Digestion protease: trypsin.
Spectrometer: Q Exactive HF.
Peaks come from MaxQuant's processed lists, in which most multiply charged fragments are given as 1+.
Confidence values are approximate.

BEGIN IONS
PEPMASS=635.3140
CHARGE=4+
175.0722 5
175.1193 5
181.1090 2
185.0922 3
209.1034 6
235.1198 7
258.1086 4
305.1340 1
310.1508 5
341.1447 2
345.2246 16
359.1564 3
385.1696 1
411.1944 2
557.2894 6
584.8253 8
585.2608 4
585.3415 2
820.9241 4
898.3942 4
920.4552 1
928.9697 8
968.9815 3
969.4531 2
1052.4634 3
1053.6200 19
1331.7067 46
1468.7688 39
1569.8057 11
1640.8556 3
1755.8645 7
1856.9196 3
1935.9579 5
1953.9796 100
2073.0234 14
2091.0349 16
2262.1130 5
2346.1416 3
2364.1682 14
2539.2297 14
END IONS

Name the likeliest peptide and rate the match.
SSTTAHPTDATHYDVQLRPDGLR
Match confidence: 0.99

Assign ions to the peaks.
1953.9796	y_17
1331.7067	y_11
1468.7688	y_12
1053.6200	y_9
345.2246	y_3
2091.0349	y_18
2073.0234	y_18-H2O
1569.8057	y_13
584.8253	y_10++
928.9697	y_16++
1755.8645	y_15
235.1198	internal-HP
209.1034	internal-AH
175.0722	b_2
1935.9579	y_17-H2O
175.1193	y_1
310.1508	internal-TAH
258.1086	b_3-H2O
820.9241	y_14++
585.2608	b_6
898.3942	b_9
1640.8556	y_14
1052.4634	b_11-H2O
359.1564	b_4-H2O
968.9815	y_17-NH3++
1856.9196	y_16
2346.1416	b_22-H2O
181.1090	internal-AH-CO
385.1696	internal-PTDA
920.4552	y_16-NH3++

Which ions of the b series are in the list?
b2, b6 and b9.